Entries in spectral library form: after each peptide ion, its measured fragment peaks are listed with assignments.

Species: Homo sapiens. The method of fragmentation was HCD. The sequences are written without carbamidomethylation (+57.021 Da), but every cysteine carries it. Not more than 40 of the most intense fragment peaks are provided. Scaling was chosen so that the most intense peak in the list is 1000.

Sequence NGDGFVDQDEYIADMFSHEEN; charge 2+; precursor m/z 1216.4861
110.072; 270 "imm(H)"
120.081; 420 "imm(F)"
136.076; 200 "imm(Y)"
138.055; 103
172.072; 230 "b(2)"
175.119; 211
225.099; 102 "internal-SH"
244.093; 192 "y(2)-H2O"
267.109; 100 "internal-HE"
287.099; 187 "b(3)"
327.093; 190 "b(4)-NH3"
344.121; 310 "b(4)"
389.145; 179
428.156; 243
446.165; 445
456.151; 220
463.193; 347 "a(5)"
474.162; 632 "b(5)-NH3"
491.187; 360 "b(5)"
528.205; 655 "y(4)"
545.234; 168
573.231; 364 "b(6)-NH3"
615.236; 648 "y(5)"
705.283; 178 "b(7)"
762.303; 342 "y(6)"
818.315; 201
893.343; 433 "y(7)"
947.356; 265
1008.375; 462 "y(8)"
1079.407; 1000 "y(9)"
1192.496; 480 "y(10)"
1266.561; 100
1355.565; 248 "y(11)"
1385.587; 234
1484.619; 229 "y(12)"
1489.784; 345
1599.619; 190 "y(13)"
1710.657; 167 "y(14)-NH3"
1842.716; 386 "y(15)"
1941.784; 107 "y(16)"
Estimated confidence: 0.99

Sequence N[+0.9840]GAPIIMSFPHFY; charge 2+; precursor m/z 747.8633
110.072; 167 "imm(H)"
115.087; 83
120.081; 448 "imm(F)"
129.102; 70
136.076; 175 "imm(Y)"
141.102; 82 "internal-AP-CO"
145.061; 103 "a(2)"
169.097; 77 "internal-AP"
169.134; 73
173.056; 360 "b(2)"
183.149; 1000 "internal-PI-CO"
199.071; 152
211.144; 867 "internal-PI"
216.097; 129 "a(3)"
227.102; 159
235.119; 350 "internal-PH"
244.092; 178 "b(3)"
312.156; 83
324.228; 310 "internal-PII"
329.149; 99 "y(2)"
340.188; 116
341.146; 216 "b(4)"
356.166; 84
382.194; 79
426.234; 151 "a(5)"
454.230; 351 "b(5)"
462.244; 148
466.208; 168 "y(3)"
563.261; 747 "y(4)"
567.311; 157 "b(6)"
578.368; 108
626.315; 463 "y(10)++"
710.328; 147 "y(5)"
740.347; 76
797.361; 261 "y(6)"
854.323; 71
928.401; 462 "y(7)"
1041.487; 588 "y(8)"
1154.573; 123 "y(9)"
1251.624; 149 "y(10)"
Estimated confidence: 0.99

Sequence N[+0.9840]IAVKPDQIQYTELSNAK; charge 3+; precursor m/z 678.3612
129.099; 31
129.105; 411 "y(1)-H2O"
136.078; 267 "imm(Y)"
147.115; 87 "y(1)"
155.316; 48
155.917; 49
156.104; 62
201.126; 1000 "a(2)"
216.102; 90
218.155; 57 "y(2)"
229.122; 491 "b(2)"
233.184; 61
265.893; 65
299.627; 65
300.159; 329 "b(3)"
306.443; 52
332.198; 87 "y(3)"
341.151; 114 "internal-PDQ"
342.594; 60
363.795; 63
391.829; 68
399.229; 119 "b(4)"
419.234; 220 "y(4)"
520.977; 76
532.315; 136 "y(5)"
534.820; 83
559.703; 86
615.921; 73
658.428; 114
661.361; 133 "y(6)"
750.070; 81
762.414; 400 "y(7)"
821.421; 69
867.478; 261 "b(8)"
897.405; 89
925.473; 457 "y(8)"
1036.512; 128 "y(9)-NH3"
1054.528; 129
1332.569; 94
1506.775; 129 "y(13)"
Estimated confidence: 0.99

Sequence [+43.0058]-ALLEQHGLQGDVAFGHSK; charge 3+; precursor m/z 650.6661
129.102; 238 "y(1)-H2O"
133.043; 220
136.076; 183
147.113; 192 "y(1)"
157.134; 311
175.119; 148
185.128; 172
195.088; 163 "internal-HG"
200.140; 219 "a(2)"
214.119; 292
215.139; 157
218.150; 226
228.134; 1000 "b(2)"
234.145; 297 "y(2)"
258.108; 406 "internal-EQ"
285.155; 303
292.133; 202
341.218; 156 "b(3)"
371.203; 223 "y(3)"
428.224; 417 "y(4)"
565.272; 175
572.338; 158
575.294; 590 "y(5)"
646.330; 582 "y(6)"
676.838; 276 "y(13)++"
744.257; 178
745.400; 248 "y(7)"
787.468; 163
796.882; 181 "y(15)-NH3++"
805.890; 156
813.446; 154
815.317; 377
816.319; 413
830.471; 161
853.421; 147 "y(16)-NH3++"
917.448; 533 "y(9)"
928.402; 196
929.405; 201
1028.485; 156 "y(10)-NH3"
1215.613; 338 "y(12)"
Estimated confidence: 0.99